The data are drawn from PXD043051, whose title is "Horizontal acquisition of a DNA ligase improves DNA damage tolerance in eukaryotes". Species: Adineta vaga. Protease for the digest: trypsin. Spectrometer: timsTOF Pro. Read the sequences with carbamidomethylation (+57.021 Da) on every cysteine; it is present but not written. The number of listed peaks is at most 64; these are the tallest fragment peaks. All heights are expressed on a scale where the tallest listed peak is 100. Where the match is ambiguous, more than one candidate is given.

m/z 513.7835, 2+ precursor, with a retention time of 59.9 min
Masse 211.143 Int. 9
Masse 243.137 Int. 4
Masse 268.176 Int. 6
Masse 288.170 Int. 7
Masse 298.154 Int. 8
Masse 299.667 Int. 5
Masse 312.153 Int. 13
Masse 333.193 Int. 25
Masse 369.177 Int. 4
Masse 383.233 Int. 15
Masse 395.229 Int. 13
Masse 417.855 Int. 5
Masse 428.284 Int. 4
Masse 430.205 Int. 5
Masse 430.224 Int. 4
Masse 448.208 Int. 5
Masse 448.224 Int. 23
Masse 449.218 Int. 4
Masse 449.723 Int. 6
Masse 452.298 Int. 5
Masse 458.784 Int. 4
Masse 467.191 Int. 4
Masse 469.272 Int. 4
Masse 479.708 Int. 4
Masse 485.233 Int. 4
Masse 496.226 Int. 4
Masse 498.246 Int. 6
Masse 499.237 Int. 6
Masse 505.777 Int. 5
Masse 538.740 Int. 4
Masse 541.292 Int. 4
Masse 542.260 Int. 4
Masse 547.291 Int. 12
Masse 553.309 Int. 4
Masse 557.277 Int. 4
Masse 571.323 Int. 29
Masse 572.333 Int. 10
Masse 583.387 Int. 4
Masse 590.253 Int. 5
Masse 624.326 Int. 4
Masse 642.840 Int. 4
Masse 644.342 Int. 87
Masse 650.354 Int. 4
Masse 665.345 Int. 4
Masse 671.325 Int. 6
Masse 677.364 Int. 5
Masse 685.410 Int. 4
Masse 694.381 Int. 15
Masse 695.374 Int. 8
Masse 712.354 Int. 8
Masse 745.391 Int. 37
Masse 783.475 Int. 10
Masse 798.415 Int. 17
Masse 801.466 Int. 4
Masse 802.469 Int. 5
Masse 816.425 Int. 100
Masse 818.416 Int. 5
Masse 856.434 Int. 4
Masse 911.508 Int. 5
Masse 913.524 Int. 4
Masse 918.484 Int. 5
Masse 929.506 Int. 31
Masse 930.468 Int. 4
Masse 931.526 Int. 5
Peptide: PIATPVDWK - confident
PTMs: none | Chemical formula: C49H75N11O13 | Monoisotopic mass: 1025.5546 Da | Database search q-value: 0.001 | Precursor neutral mass: 1025.552 Da | Stretches of unproven order: W8-K9
Assigned peaks:
211.143  b2
333.193  y2
383.233  b4
430.205  y3-H2O
448.224  y3
547.291  y4
644.342  y5
694.381  b7
745.391  y6
798.415  y7-H2O
816.425  y7
911.508  y8-H2O
929.506  y8